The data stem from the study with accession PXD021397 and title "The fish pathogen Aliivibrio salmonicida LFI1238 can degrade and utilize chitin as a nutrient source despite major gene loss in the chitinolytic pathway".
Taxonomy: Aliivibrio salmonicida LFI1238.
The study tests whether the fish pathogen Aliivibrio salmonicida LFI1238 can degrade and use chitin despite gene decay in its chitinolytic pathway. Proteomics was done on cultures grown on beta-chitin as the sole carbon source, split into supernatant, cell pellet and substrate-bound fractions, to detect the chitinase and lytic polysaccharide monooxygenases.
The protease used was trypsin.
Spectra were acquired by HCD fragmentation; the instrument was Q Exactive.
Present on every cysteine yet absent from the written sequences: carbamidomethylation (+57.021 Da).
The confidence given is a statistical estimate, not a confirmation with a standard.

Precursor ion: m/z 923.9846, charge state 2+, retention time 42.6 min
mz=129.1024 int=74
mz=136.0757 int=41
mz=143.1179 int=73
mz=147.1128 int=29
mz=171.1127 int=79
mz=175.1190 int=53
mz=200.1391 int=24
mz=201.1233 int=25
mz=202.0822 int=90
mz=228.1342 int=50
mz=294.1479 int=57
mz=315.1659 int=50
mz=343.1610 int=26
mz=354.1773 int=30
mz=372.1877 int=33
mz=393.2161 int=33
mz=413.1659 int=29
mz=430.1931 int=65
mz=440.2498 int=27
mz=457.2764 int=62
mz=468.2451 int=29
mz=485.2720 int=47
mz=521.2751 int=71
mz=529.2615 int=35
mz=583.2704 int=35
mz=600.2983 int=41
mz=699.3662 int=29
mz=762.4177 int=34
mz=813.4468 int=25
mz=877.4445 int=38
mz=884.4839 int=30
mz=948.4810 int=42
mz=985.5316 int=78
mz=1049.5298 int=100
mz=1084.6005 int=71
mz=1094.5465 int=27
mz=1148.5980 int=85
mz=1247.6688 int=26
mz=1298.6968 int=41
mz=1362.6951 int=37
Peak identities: y1 +K (147.11), y2 +M[+15.9949] (294.15), y3 +V (393.22), y5 +GA (521.28), y7 +IQ (762.42), y8 +D (877.44), y9 +A (948.48), y10 +T (1049.53), y11 +V (1148.60), y12 +V (1247.67), y13 +D (1362.70), b2 +AV (171.11), b4 +SN (372.19), b5 +L (485.27), b6 +D (600.30), b7 +V (699.37), y1-H2O (129.10), y8-CH4SO (813.45), y9-CH4SO (884.48), y10-CH4SO (985.53), y11-CH4SO (1084.60), y13-CH4SO (1298.70), b4-H2O (354.18), b5-NH3 (468.25), b6-NH3 (583.27), a2 (143.12), a5 (457.28), int. NL-CO (200.14), int. VT (201.12), int. SN (202.08), int. NL (228.13), int. SNL (315.17), int. NLD (343.16), int. SNLD (430.19)
Matches:
- AVSNLDVVTADIQGAVM[+15.9949]K 0.99
Elemental formula: C78H135N21O28S
Bonds covered: 13 of 17
Protein match: Chemotaxis protein CheA (cheA, B6EJB7)
Protein positions: 377-394
Species: Aliivibrio salmonicida
Stretches of unproven order: A1-V2, S3-N4, I12-Q13, G14-A15